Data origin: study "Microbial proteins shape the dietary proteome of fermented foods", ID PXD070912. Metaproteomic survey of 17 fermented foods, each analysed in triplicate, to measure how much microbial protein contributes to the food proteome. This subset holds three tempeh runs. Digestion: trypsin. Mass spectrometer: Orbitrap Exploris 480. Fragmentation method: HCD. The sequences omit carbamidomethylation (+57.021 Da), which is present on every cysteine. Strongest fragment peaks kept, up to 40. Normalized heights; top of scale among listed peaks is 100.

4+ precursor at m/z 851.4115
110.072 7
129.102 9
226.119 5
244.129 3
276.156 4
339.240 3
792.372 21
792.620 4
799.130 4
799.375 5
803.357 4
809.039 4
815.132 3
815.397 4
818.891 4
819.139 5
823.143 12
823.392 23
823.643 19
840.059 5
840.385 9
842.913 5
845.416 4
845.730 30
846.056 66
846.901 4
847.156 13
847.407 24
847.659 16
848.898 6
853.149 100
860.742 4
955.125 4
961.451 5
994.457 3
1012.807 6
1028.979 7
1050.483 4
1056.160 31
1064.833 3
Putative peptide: LPGVGGGNNNKEHAHTTTAPTTATNHPADQHEK
P(correct): 60%
Measured neutral mass: 3401.617 Da
Fragment assignments:
110.072 7 immonium H
129.102 9 y1-H2O
226.119 5 ?
244.129 3 ?
276.156 4 y2
339.240 3 ?
792.372 21 ?
792.620 4 ?
799.130 4 ?
799.375 5 ?
803.357 4 ?
809.039 4 ?
815.132 3 ?
815.397 4 ?
818.891 4 ?
819.139 5 ?
823.143 12 y32 4+
823.392 23 y32 4+ 13C
823.643 19 y32 4+ 13C2
840.059 5 ?
840.385 9 ?
842.913 5 b17 2+
845.416 4 ?
845.730 30 ?
846.056 66 ?
846.901 4 precursor-H2O 4+
847.156 13 precursor-NH3 4+
847.407 24 precursor-NH3 4+ 13C
847.659 16 precursor-NH3 4+ 13C2
848.898 6 ?
853.149 100 ?
860.742 4 ?
955.125 4 ?
961.451 5 y8
994.457 3 ?
1012.807 6 y29 3+
1028.979 7 ?
1050.483 4 ?
1056.160 31 ?
1064.833 3 y31 3+